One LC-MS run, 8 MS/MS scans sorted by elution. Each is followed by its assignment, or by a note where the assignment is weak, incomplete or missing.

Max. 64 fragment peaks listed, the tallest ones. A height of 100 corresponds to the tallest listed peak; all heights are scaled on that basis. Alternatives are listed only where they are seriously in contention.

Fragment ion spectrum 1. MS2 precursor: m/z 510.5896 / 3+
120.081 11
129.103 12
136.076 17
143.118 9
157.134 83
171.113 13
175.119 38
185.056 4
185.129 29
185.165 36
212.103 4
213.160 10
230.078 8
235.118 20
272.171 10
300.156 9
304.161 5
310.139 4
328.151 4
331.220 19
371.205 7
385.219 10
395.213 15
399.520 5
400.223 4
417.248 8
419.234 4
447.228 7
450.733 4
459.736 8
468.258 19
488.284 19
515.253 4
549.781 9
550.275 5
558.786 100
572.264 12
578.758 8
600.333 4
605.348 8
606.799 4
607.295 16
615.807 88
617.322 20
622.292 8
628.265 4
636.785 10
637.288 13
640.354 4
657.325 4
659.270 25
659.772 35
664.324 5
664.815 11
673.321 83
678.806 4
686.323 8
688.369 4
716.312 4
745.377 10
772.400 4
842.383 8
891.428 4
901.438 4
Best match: ALDNPTELSEERR
Conf.: firm
Molecular formula: C62H104N20O25; Matched intensity: 55%; Backbone bonds with an ion: 7 of 12
Fragment ions: a2 (157.134) | y1 (175.119) | b2 (185.129) | internal NP (212.103) | internal DN (230.078) | b3 (300.156) | internal PTE-H2O (310.139) | internal PTE (328.151) | y2 (331.220) | y6^2 (395.213) | y7-H2O^2 (450.733) | y7^2 (459.736) | y9-H2O^2 (549.781) | y9-NH3^2 (550.275) | y9^2 (558.786) | y10-H2O^2 (606.799) | y10-NH3^2 (607.295) | y10^2 (615.807) | y11^2 (673.321) | y6-NH3 (772.400) | y7-NH3 (901.438)

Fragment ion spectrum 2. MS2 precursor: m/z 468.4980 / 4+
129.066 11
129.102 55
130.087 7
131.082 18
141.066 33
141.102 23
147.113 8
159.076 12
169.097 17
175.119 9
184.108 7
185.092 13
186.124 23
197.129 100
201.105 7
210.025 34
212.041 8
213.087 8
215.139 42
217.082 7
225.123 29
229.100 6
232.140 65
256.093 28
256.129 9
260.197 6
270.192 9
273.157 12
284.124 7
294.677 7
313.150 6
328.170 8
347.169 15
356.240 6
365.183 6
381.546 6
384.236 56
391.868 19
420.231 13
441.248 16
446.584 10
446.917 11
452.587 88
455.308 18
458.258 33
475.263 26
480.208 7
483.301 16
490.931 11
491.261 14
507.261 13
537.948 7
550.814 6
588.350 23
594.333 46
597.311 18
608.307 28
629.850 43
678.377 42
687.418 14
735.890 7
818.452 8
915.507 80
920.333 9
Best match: ELGTDPASGKPMVIKDGR
Conf.: firm
Molecular formula: C79H135N23O27S; Matched intensity: 62%; Backbone bonds with an ion: 13 of 17
Fragment ions: internal GT-CO (131.082) | internal GT-H2O (141.066) | internal PA-CO (141.102) | internal GT (159.076) | internal PA (169.097) | y1 (175.119) | internal DP-CO (185.092) | internal GK (186.124) | internal PM-CO (201.105) | internal DP (213.087) | a2 (215.139) | internal TD (217.082) | b2-H2O (225.123) | internal PM (229.100) | y2 (232.140) | internal PAS (256.129) | internal SGK (273.157) | internal DPA (284.124) | y5^2 (294.677) | internal PASG (313.150) | internal PMV (328.170) | y3 (347.169) | internal PMVI (441.248) | y13^3 (452.587) | y8^2 (458.258) | y4 (475.263) | y14^3 (490.931) | y14^3 13C (491.261) | y10^2 (550.814) | y5 (588.350) | y11^2 (594.333) | y12^2 (629.850) | y13^2 (678.377) | y6 (687.418) | y14^2 (735.890) | y7 (818.452) | y8 (915.507)

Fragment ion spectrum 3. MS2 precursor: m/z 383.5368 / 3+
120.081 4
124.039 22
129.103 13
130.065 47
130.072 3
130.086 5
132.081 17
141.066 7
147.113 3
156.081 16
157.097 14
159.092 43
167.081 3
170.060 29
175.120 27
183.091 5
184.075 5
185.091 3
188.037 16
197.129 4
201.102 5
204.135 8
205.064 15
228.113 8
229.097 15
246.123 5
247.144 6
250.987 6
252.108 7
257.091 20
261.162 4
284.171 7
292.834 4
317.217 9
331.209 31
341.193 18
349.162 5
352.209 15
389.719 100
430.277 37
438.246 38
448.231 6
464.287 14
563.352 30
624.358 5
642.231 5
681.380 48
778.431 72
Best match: WSPPGGHVGVR
Conf.: firm
Molecular formula: C52H77N17O13; Matched intensity: 58%; Backbone bonds with an ion: 8 of 10
Fragment ions: internal VG-CO (129.103) | internal VG (157.097) | imm W (159.092) | internal SP-H2O (167.081) | y1 (175.120) | internal SP (185.091) | a2 (246.123) | internal GGH (252.108) | y5^2 (284.171) | y3 (331.209) | y7^2 (341.193) | internal PGGH (349.162) | y8^2 (389.719) | y4 (430.277) | y9^2 (438.246) | internal PGGHV (448.231) | y6 (624.358) | y7 (681.380) | y8 (778.431)

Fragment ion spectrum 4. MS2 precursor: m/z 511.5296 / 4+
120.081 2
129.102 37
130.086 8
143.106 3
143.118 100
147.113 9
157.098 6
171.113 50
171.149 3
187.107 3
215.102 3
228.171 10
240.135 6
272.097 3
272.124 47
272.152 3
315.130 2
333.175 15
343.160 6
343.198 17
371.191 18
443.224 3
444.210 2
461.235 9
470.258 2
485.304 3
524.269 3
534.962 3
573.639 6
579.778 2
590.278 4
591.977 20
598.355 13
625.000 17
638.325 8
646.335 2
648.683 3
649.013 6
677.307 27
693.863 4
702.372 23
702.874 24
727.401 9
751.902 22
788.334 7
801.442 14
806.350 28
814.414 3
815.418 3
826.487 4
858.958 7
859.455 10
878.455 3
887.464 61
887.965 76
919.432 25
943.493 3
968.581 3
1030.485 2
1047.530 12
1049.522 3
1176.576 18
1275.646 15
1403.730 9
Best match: VAVGDVVKVEKLESEQGEK
Conf.: firm
Molecular formula: C88H151N23O32; Matched intensity: 89%; Backbone bonds with an ion: 17 of 18
Fragment ions: y1-H2O (129.102) | y1-NH3 (130.086) | a2 (143.118) | y1 (147.113) | internal VG (157.098) | b2 (171.113) | internal DV-CO (187.107) | internal DV (215.102) | internal VK (228.171) | internal VGD (272.124) | internal EQG (315.130) | y3 (333.175) | internal AVGD (343.160) | internal VGDV (371.191) | y4-H2O (443.224) | y4-NH3 (444.210) | y4 (461.235) | internal KVEK (485.304) | y9^2 (524.269) | y10-H2O^2 (579.778) | y5 (590.278) | y16^3 (591.977) | y17^3 (625.000) | y11^2 (638.325) | y18^3 (648.683) | y18^3 13C (649.013) | y6 (677.307) | y12-NH3^2 (693.863) | y12^2 (702.372) | y12^2 13C (702.874) | y13^2 (751.902) | y7-H2O (788.334) | y14^2 (801.442) | y7 (806.350) | y15^2 (858.958) | y15^2 13C (859.455) | y16-H2O^2 (878.455) | y16^2 (887.464) | y16^2 13C (887.965) | y8 (919.432) | y9 (1047.530) | y10 (1176.576) | y11 (1275.646) | y12 (1403.730)

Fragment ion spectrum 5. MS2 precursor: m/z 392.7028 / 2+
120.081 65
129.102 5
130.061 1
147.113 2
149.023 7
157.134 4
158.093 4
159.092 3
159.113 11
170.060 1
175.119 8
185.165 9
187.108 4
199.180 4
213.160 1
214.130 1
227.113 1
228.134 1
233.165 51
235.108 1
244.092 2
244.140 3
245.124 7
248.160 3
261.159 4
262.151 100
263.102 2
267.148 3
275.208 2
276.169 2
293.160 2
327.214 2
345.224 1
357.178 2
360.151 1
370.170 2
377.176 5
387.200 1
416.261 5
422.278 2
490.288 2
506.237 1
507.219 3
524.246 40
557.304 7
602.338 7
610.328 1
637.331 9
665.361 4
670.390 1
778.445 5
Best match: SSSPGPPR
Conf.: fair
Could also be: EPPPTSR picked at isotope +1 (speculative)
Fragment ions for the first candidate: y1-NH3 (158.093) | y1 (175.119) | b3-H2O (244.092) | y5^2 (262.151) | y6 (610.328)

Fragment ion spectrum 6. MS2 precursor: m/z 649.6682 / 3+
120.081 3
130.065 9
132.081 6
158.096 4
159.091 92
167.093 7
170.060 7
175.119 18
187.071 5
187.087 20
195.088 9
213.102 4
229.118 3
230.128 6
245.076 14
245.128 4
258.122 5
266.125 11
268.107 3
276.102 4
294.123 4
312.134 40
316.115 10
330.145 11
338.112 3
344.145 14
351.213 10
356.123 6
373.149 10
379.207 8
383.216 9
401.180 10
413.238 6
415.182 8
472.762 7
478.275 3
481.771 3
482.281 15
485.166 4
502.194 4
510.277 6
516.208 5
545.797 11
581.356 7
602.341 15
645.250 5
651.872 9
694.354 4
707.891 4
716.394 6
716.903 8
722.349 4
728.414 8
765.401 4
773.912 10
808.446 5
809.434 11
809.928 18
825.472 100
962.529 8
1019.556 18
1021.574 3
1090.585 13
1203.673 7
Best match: [+42.0106]-TWADEVLAGHPFVVAHR
Conf.: firm
Molecular formula: C90H131N25O24; Matched intensity: 86%; Backbone bonds with an ion: 14 of 16
Fragment ions: imm F (120.081) | y1-NH3 (158.096) | imm W (159.091) | internal GH-CO (167.093) | y1 (175.119) | internal AD (187.071) | internal GH (195.088) | internal EV (229.118) | internal WA-CO (230.128) | internal DE (245.076) | internal PF (245.128) | internal WA (258.122) | internal AGH (266.125) | b2-H2O (312.134) | internal ADE (316.115) | b2 (330.145) | internal DEV (344.145) | internal WAD (373.149) | internal LAGH (379.207) | y3 (383.216) | b3 (401.180) | y7^2 (413.238) | internal ADEV (415.182) | y8^2 (481.771) | y4 (482.281) | internal WADE (502.194) | y9^2 (510.277) | b4 (516.208) | y10^2 (545.797) | y5 (581.356) | y11^2 (602.341) | b5 (645.250) | y12^2 (651.872) | y13-NH3^2 (707.891) | y13^2 (716.394) | y13^2 13C (716.903) | y6 (728.414) | y14-NH3^2 (765.401) | y14^2 (773.912) | y7-NH3 (808.446) | y15^2 (809.434) | y15^2 13C (809.928) | y7 (825.472) | y8 (962.529) | y9 (1019.556) | y10 (1090.585) | y11 (1203.673)

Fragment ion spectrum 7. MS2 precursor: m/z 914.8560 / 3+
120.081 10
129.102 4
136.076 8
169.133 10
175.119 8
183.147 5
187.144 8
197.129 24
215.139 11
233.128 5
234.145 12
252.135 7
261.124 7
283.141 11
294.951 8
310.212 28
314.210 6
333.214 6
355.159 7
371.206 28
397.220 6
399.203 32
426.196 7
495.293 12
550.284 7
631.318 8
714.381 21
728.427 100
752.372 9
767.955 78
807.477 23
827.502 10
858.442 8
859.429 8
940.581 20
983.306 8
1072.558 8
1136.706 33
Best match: TLVSTTFVVPYPPGFPVLVPGQLVSK
Conf.: good
Molecular formula: C133H208N28O34; Matched intensity: 71%; Backbone bonds with an ion: 9 of 25
Fragment ions: imm F (120.081) | y1-H2O (129.102) | imm Y (136.076) | a2 (187.144) | b2-H2O (197.129) | b2 (215.139) | internal PY-CO (233.128) | y2 (234.145) | internal PPG (252.135) | internal PY (261.124) | internal PGQ (283.141) | internal PVL (310.212) | b3 (314.210) | y3 (333.214) | internal PPGF (399.203) | internal PGQLV (495.293) | y7 (728.427) | y15^2 (767.955) | y8 (827.502) | y9 (940.581) | y11 (1136.706)

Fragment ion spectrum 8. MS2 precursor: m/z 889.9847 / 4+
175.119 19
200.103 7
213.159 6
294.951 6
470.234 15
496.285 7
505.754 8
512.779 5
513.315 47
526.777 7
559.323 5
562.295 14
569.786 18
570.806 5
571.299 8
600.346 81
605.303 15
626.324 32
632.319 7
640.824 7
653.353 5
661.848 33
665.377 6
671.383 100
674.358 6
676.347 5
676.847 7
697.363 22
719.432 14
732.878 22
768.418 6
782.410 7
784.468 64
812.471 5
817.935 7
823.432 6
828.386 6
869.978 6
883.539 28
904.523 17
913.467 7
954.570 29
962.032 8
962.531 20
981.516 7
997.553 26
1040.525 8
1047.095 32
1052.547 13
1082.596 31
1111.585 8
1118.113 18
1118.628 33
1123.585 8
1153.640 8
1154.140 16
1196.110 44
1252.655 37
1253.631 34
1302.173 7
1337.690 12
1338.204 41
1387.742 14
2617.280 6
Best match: LPGFHLSATGAAQAAAVADALADRDIVAVIASPLQR
Conf.: firm
Molecular formula: C157H258N46O48; Matched intensity: 76%; Backbone bonds with an ion: 23 of 35
Fragment ions: y1 (175.119) | internal AQ (200.103) | internal IV (213.159) | y4-NH3 (496.285) | y4 (513.315) | b11^2 (526.777) | b12^2 (562.295) | y5 (600.346) | b13^2 (626.324) | b14^2 (661.848) | b6 (665.377) | y6 (671.383) | b15^2 (697.363) | y13^2 (719.432) | b16^2 (732.878) | y14-NH3^2 (768.418) | b17^2 (782.410) | y7 (784.468) | y15^2 (812.471) | b18^2 (817.935) | b8 (823.432) | y8 (883.539) | y17^2 (904.523) | y9 (954.570) | y18^2 (962.032) | b10 (981.516) | y19^2 (997.553) | y20^2 (1047.095) | b11 (1052.547) | y21^2 (1082.596) | y22^2 (1118.113) | y22^2 13C (1118.628) | b12 (1123.585) | y23^2 (1153.640) | y23^2 13C (1154.140) | b25^2 (1196.110) | b26^2 (1252.655) | b27^2 (1302.173) | b28^2 (1337.690)

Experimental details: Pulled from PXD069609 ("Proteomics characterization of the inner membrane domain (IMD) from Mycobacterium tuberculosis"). The sample comes from Mycobacterium tuberculosis TBR27. Membrane domains of Mycobacterium tuberculosis were separated by sucrose density gradient into the inner membrane domain (IMD) and the conventional plasma membrane-cell wall fraction (PM-CW). Proteomes were compared in biological triplicates. A separate IP experiment used PyrD-HA to purify IMD vesicles, with wild-type as negative control. Membrane fractions pelleted, SDS-PAGE short run, in-gel trypsin digestion; nanoLC on C18 column, 150 min gradient, Q Exactive DDA, HCD. Experimental condition: material: inner membrane domain fraction; medium: Middlebrook 7H9 with OADC. Digestion enzyme: trypsin. Spectrometer: Q Exactive.